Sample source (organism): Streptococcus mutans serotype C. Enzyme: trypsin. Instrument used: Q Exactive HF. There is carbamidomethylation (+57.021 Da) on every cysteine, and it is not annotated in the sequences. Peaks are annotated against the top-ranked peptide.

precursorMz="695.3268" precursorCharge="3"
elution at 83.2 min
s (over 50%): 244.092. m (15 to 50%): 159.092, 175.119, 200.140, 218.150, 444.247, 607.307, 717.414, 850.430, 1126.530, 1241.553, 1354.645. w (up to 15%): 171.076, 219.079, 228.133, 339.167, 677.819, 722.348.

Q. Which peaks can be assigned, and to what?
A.
200.140: y2-H2O
218.150: y2
228.133: int. NI
244.092: b3
444.247: y4
607.307: y5
677.819: y11++
722.348: y6
850.430: y7
1126.530: y9
1241.553: y10
1354.645: y11

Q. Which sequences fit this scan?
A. GADMQNILDFEKDYPEAK
Confidence: 99%

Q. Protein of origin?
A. ATP-dependent DNA helicase (pcrA, A0AAX1K3J8), residues 256 to 273.

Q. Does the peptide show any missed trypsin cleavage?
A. 1; cleavage was missed after K12.